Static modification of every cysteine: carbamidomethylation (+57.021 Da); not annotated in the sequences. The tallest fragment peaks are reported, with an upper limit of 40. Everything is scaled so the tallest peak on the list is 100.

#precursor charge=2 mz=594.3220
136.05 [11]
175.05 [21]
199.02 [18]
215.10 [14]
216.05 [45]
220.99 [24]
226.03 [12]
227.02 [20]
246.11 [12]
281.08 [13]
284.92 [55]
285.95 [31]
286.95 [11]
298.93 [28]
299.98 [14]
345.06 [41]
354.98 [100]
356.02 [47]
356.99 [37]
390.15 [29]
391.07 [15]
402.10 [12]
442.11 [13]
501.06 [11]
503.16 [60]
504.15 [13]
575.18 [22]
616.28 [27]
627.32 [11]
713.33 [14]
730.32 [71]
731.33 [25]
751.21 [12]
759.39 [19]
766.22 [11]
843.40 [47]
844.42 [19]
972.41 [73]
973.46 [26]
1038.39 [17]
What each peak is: y1 +R = 175.05 | y2 +A = 246.11 | y4 +SG = 390.15 | y5 +L = 503.16 | y6 +I = 616.28 | y7 +N = 730.32 | y8 +I = 843.40 | y9 +E = 972.41 | b2 +SQ = 216.05 | b3 +E = 345.06 | y7-17 = 713.33 | b2-17 = 199.02 | y5 iso1 = 504.15 | y7 iso1 = 731.33 | y8 iso1 = 844.42 | y9 iso1 = 973.46
Shortlist:
1) SQEINILSGAR (0.99)
Mods: none
Molecular formula: C49H86N16O18
Calculated monoisotopic mass: 1186.6306 Da
Precursor mass error: -1.0 ppm
Explained intensity: 49%
Species: Trichodesmium erythraeum
Order not fixed by the main ion series: S1-Q2, S8-G9

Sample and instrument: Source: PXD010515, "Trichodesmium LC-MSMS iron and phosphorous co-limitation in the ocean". Species of origin: Trichodesmium erythraeum IMS101. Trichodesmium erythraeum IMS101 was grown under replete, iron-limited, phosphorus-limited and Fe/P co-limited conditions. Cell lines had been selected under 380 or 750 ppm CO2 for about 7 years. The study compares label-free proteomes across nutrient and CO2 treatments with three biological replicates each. Recorded for this sample: strain: IMS101. The proteins had been digested by trypsin. Acquisition was done on Orbitrap Fusion. Fragments were measured at unit resolution, so match them within 0.5 m/z.